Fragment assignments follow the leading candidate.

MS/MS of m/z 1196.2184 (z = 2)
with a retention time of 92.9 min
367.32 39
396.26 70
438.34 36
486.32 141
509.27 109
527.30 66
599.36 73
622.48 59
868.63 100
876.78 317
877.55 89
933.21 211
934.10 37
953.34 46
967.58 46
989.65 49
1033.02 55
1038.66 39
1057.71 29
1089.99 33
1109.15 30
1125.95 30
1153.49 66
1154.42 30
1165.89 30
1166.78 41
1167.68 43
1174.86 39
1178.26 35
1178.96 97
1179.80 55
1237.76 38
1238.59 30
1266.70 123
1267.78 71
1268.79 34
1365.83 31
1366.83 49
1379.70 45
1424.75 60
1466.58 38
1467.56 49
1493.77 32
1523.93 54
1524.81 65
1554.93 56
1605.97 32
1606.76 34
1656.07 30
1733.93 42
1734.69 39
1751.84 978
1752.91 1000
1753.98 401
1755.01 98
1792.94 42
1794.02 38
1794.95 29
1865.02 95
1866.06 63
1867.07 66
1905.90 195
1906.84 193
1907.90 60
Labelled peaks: 486.32 y4 | 599.36 y5 | 868.63 y8 | 967.58 y9 | 1038.66 y10 | 1166.78 y11 | 1237.76 y12 | 1365.83 y14 | 1751.84 y18 | 876.78 y18²⁺ | 1865.02 y19 | 933.21 y19²⁺ | 989.65 y20²⁺ | 1033.02 y21²⁺ | 527.30 b6 | 1424.75 b16 | 1523.93 b17 | 1792.94 b20 | 1905.90 b21 | 1733.93 y18-H2O | 396.26 b5-H2O | 509.27 b6-H2O | 622.48 b7-H2O | 1238.59 y12 M+1 | 1752.91 y18 M+1 | 1794.02 b20 M+1 | 1866.06 y19 M+1 | 1906.84 b21 M+1
Match: AAALSIIPTSTGAAKAVGLVLPELK
Est. probability: 0.99
Calculated mass: 2390.4148 Da
Cleavages seen: 12 of 24
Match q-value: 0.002
Protein match: Glyceraldehyde-3-phosphate dehydrogenase (gap, P46795)
Protein positions: 201-225
Measured neutral mass: 2390.422 Da

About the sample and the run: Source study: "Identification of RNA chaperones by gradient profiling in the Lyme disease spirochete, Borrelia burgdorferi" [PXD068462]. Sample origin: Borreliella burgdorferi. Sample details: run type: fraction series; strain: B31-5A4; material: cell lysate; medium: BSK-II medium; extract: glycerol gradient 10-40% fraction; fraction: fraction 4. enzyme=trypsin. Setup: LTQ Orbitrap Velos, CID. Fragment m/z values are accurate only to about 0.5.